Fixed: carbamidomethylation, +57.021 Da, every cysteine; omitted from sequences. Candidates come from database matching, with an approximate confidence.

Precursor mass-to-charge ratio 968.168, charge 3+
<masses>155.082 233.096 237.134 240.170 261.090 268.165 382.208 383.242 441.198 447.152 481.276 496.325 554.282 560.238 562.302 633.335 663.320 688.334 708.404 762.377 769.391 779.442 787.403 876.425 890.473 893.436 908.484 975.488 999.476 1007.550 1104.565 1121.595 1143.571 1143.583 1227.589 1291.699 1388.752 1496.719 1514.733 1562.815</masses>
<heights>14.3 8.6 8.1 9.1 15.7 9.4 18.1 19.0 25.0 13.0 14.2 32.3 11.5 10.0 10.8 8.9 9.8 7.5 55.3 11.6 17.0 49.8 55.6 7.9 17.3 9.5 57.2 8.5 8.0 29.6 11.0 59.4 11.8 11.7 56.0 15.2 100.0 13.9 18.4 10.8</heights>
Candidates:
1. MEGEIKVPDLDISSPGINVEAPDIHVK (99%)
PTMs: none; Elemental formula: C127H208N32O43S; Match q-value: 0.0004; Observed mass: 2901.482 Da
Ion assignments: 155.082 -> internal-PG, 233.096 -> a2, 237.134 -> internal-HV, 261.090 -> b2, 268.165 -> internal-PGI, 382.208 -> internal-PGIN, 383.242 -> y3, 441.198 -> internal-PDLD, 447.152 -> b4, 481.276 -> internal-PGINV, 496.325 -> y4, 554.282 -> internal-PDLDI, 560.238 -> b5, 562.302 -> internal-PDIHV, 688.334 -> b6, 708.404 -> y6, 769.391 -> b7-H2O, 779.442 -> y7, 787.403 -> b7, 890.473 -> y8-H2O, 908.484 -> y8, 999.476 -> b9, 1007.550 -> y9, 1104.565 -> y10-NH3, 1121.595 -> y10, 1227.589 -> b11, 1291.699 -> y12, 1388.752 -> y13, 1496.719 -> b14-H2O, 1514.733 -> b14, 1562.815 -> y15

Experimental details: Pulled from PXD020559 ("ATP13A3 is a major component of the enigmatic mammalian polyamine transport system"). The sample is from Cricetulus griseus. The sample: strain: CHO cells; material: cells; extract: membrane fraction. Protease: trypsin. Instrument for these spectra: Q Exactive HF. Peaks come from MaxQuant's processed lists, in which most multiply charged fragments are given as 1+.